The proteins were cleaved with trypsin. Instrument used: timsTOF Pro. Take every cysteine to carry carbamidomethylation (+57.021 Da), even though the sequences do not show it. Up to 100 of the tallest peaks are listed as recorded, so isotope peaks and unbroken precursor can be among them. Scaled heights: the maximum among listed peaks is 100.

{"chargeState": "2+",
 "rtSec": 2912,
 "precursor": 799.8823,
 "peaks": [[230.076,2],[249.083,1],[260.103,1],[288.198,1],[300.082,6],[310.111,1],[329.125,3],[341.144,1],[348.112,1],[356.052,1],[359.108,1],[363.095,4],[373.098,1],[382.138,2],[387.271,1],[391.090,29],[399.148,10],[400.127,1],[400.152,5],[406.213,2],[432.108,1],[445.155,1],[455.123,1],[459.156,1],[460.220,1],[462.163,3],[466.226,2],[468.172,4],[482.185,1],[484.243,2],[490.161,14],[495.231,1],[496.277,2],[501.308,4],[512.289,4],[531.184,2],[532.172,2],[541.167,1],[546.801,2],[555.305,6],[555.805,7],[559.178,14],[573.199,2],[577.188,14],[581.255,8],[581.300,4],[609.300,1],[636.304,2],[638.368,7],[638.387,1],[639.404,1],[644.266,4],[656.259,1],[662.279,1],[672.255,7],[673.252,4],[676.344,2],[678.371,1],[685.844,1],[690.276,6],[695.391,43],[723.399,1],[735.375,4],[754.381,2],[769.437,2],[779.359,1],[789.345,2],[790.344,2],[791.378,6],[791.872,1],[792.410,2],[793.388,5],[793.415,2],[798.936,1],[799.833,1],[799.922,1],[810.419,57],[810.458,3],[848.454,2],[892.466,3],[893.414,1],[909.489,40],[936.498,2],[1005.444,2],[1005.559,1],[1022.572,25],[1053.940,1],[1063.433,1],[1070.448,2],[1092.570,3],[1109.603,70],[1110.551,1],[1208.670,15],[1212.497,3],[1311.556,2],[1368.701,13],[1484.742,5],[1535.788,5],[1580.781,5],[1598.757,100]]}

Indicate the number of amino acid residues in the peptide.
It contains 14 residues.

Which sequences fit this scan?
DDCVSLVDGHNVLR, 0.99

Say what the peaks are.
260.10 int. CV; 288.20 y2; 310.11 int. DGH; 363.10 a3; 387.27 y3; 391.09 b3; 460.22 int. CVSL; 462.16 a4; 490.16 b4; 501.31 y4; 546.80 y10-NH3^2; 555.31 y10^2; 555.81 y10^2 M+1; 559.18 b5-H2O; 577.19 b5; 638.37 y5; 662.28 a6; 672.26 b6-H2O; 673.25 b6-H2O M+1; 676.34 y12-NH3^2; 678.37 y6-NH3; 690.28 b6; 695.39 y6; 789.35 b7; 790.34 b7 M+1; 791.38 precursor-NH3^2; 792.41 y7-H2O; 793.39 y7-NH3; 793.42 y7-H2O M+1; 810.42 y7; 892.47 y8-NH3; 909.49 y8; 1005.56 y9-NH3; 1022.57 y9; 1092.57 y10-NH3; 1109.60 y10; 1208.67 y11; 1212.50 b11; 1311.56 b12; 1368.70 y12; 1598.76 precursor

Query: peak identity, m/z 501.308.
The ion at m/z 501.308 is y4, corresponding to the last 4 residues (NVLR), charge 1+.

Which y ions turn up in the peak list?
y2, y3, y4, y5, y6, y7, y8, y9, y10, y11 and y12.